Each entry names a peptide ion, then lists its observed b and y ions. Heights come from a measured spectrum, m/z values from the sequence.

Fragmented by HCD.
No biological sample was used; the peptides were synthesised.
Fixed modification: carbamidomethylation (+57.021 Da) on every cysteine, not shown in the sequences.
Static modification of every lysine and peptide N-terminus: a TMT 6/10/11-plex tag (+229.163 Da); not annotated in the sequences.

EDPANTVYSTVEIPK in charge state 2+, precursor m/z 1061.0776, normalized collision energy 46
mz=359.213 int=27.0 (b1)
mz=376.276 int=18.0 (y1)
mz=473.328 int=56.0 (y2)
mz=474.240 int=100.0 (b2)
mz=571.292 int=7.0 (b3)
mz=586.413 int=3.0 (y3)
mz=642.330 int=12.0 (b4)
mz=715.455 int=1.0 (y4)
mz=756.373 int=17.0 (b5)
mz=857.420 int=11.0 (b6)
mz=956.489 int=5.0 (b7)
mz=1119.552 int=2.0 (b8)
mz=1206.584 int=1.0 (b9)

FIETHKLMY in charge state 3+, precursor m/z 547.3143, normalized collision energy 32
mz=182.081 int=6.2 (y1)
mz=313.122 int=9.4 (y2)
mz=377.239 int=9.4 (b1)
mz=429.240 int=78.1 (b5++)
mz=460.765 int=12.5 (y5++)
mz=490.323 int=18.7 (b2)
mz=511.289 int=18.7 (y6++)
mz=607.869 int=71.9 (b6++)
mz=619.365 int=84.4 (b3)
mz=664.411 int=18.7 (b7++)
mz=720.413 int=100.0 (b4)
mz=729.931 int=3.1 (b8++)
mz=783.464 int=53.1 (y4)
mz=857.472 int=3.1 (b5)
mz=920.523 int=9.4 (y5)

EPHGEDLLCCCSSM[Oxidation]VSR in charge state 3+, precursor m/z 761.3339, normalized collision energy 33
mz=175.119 int=3.0 (y1)
mz=262.151 int=4.0 (y2)
mz=297.166 int=6.0 (b3++)
mz=325.677 int=5.0 (b4++)
mz=359.213 int=7.0 (b1)
mz=361.219 int=2.0 (y3)
mz=390.198 int=10.0 (b5++)
mz=447.711 int=100.0 (b6++)
mz=456.266 int=2.0 (b2)
mz=501.694 int=2.0 (y8++)
mz=504.253 int=42.0 (b7++)
mz=560.795 int=12.0 (b8++)
mz=581.709 int=4.0 (y9++)
mz=593.324 int=6.0 (b3)
mz=595.287 int=5.0 (y5)
mz=640.811 int=5.0 (b9++)
mz=650.346 int=1.0 (b4)
mz=682.319 int=6.0 (y6)
mz=720.826 int=1.0 (b10++)
mz=842.349 int=7.0 (y7)
mz=894.415 int=6.0 (b6)
mz=1002.380 int=8.0 (y8)
mz=1007.500 int=4.0 (b7)
mz=1120.584 int=4.0 (b8)
mz=1162.411 int=11.0 (y9)
mz=1275.495 int=3.0 (y10)

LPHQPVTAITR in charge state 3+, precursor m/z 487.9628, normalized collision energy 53
mz=175.119 int=15.0 (y1)
mz=276.167 int=4.0 (y2)
mz=289.187 int=2.0 (b3++)
mz=343.254 int=100.0 (b1)
mz=353.216 int=1.0 (b4++)
mz=379.232 int=1.0 (y7++)
mz=389.251 int=2.0 (y3)
mz=440.307 int=13.0 (b2)
mz=460.288 int=3.0 (y4)
mz=561.336 int=5.0 (y5)
mz=577.366 int=5.0 (b3)
mz=660.404 int=2.0 (y6)
mz=757.457 int=2.0 (y7)

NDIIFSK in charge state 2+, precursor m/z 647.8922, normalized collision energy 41
mz=344.213 int=15.0 (b1)
mz=376.276 int=20.0 (y1)
mz=459.240 int=100.0 (b2)
mz=463.308 int=24.0 (y2)
mz=572.324 int=37.0 (b3)
mz=610.376 int=25.0 (y3)
mz=685.408 int=20.0 (b4)
mz=723.460 int=12.0 (y4)
mz=832.477 int=6.0 (b5)
mz=836.544 int=6.0 (y5)
mz=919.509 int=1.0 (b6)
mz=951.571 int=2.0 (y6)